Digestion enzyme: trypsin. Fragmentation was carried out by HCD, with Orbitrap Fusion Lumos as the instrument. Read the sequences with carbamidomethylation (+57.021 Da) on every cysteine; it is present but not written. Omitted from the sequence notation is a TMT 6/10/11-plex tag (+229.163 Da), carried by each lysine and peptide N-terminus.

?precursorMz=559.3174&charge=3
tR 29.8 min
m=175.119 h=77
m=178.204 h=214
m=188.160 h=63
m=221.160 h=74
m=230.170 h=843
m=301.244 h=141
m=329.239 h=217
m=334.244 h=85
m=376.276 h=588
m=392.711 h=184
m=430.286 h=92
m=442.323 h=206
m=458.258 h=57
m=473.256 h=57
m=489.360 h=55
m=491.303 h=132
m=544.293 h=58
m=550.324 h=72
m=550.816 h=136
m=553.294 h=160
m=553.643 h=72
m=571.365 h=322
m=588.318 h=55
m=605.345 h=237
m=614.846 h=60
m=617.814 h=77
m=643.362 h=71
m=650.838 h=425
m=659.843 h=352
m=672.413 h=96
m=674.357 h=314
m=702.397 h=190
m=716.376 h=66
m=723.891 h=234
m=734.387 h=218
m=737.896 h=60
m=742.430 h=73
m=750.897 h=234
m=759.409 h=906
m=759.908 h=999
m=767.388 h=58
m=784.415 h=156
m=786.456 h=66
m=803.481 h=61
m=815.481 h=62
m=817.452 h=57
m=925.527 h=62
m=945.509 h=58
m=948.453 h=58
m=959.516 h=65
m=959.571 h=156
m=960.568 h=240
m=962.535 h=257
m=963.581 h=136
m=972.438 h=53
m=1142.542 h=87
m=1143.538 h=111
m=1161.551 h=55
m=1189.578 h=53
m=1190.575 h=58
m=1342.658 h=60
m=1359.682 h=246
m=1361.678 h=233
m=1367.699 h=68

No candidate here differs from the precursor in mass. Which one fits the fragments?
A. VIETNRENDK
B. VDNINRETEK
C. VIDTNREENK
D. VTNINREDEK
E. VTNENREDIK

Answer A: VIETNRENDK.

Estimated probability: 0.99
Marked peaks: [(230.170, "intact tag"), (301.244, "a1"), (329.239, "b1"), (376.276, "y1"), (442.323, "b2"), (491.303, "y2"), (544.293, "y7-H2O(2+)"), (553.294, "y7(2+)"), (553.643, "precursor-NH3(3+)"), (571.365, "b3"), (588.318, "y3-NH3"), (605.345, "y3"), (617.814, "y8(2+)"), (650.838, "b9(2+)"), (672.413, "b4"), (674.357, "y9(2+)"), (716.376, "y4-H2O"), (734.387, "y4"), (786.456, "b5"), (925.527, "b6-NH3")]